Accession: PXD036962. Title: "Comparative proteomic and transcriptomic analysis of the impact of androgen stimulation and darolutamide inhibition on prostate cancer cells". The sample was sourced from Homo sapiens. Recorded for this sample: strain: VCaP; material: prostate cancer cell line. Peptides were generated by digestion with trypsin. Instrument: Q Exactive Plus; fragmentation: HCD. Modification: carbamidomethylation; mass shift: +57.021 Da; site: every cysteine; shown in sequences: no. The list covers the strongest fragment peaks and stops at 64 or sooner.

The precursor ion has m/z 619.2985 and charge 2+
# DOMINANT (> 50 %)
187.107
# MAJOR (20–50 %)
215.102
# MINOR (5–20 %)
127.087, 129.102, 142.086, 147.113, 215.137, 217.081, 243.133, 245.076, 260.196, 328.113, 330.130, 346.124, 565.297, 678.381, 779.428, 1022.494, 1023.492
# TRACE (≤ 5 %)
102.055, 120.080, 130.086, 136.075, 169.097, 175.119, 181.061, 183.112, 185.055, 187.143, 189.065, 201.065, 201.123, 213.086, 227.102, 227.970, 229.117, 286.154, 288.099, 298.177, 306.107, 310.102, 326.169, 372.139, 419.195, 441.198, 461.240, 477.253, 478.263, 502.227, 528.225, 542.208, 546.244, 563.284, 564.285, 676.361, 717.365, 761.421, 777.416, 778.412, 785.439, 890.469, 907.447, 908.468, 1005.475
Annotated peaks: 102.055 = Imm-E; 129.102 = y1-18; 130.086 = y1-17; 147.113 = y1; 183.112 = int. IS-18; 187.107 = a2; 187.143 = int. TI-28; 201.123 = int. IS; 215.102 = b2; 215.137 = int. TI; 217.081 = int. DE-28; 245.076 = int. DE; 260.196 = y2; 288.099 = int. SW(+31.99)-18; 306.107 = int. SW(+31.99); 328.113 = int. DET-18; 330.130 = b3; 346.124 = int. DET; 419.195 = int. ISW(+31.99); 461.240 = y3-17; 478.263 = y3; 542.208 = b5-18; 565.297 = y4; 678.381 = y5; 761.421 = y6-18; 779.428 = y6; 890.469 = y7-18; 908.468 = y7; 1023.492 = y8
Shortlist:
1. DVDETISW(+31.99)IK - very likely, 90%
Modifications: dioxidation on W8
Elemental formula: C54H84N12O21
Precursor mass error: -4.0 ppm
Explained intensity: 75%
Taxon: Homo sapiens
Observed mass: 1236.582 Da